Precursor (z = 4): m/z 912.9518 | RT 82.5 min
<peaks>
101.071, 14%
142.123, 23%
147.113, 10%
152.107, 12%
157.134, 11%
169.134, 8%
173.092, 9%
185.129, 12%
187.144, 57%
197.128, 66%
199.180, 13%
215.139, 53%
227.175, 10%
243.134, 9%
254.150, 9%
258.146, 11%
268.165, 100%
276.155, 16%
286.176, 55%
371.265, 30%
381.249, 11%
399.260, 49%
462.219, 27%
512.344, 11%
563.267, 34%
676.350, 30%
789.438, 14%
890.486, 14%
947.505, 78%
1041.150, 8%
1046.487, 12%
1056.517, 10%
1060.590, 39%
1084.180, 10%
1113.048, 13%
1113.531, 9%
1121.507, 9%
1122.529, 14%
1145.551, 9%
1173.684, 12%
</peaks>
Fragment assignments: Imm-Q at 101.071; y1 at 147.113; internal-AL-CO at 157.134; internal-TA at 173.092; internal-AL at 185.129; a2 at 187.144; b2-H2O at 197.128; internal-LI-CO at 199.180; b2 at 215.139; internal-LI at 227.175; internal-IE at 243.134; y2-H2O at 258.146; b3-H2O at 268.165; y2 at 276.155; b3 at 286.176; a4 at 371.265; b4-H2O at 381.249; b4 at 399.260; y4 at 462.219; b5 at 512.344; y5 at 563.267; y6 at 676.350; y7 at 789.438; y8 at 890.486; y9 at 947.505; y27 3+ at 1046.487; y10 at 1060.590; y28 3+ at 1084.180; y19 2+ at 1121.507; y30 3+ at 1145.551
Best candidate: LTALIESVLTTHQPTWDDC(cam)QQLLGTLLTGEEK + a calcium ion in place of two protons (+37.947 Da) (site open) (confidence 40%)
Observed mass: 3647.778 Da

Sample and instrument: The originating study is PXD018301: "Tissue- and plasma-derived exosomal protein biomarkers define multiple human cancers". Species listed for the study: Homo sapiens and Mus musculus. Recorded for this sample: strain: AsPC-1 (pancreatic cancer cell line); material: exosomes from cell culture supernatant; extract: sequential ultracentrifugation, tryptic digest. The peptides result from digestion with trypsin. Fragmented using HCD.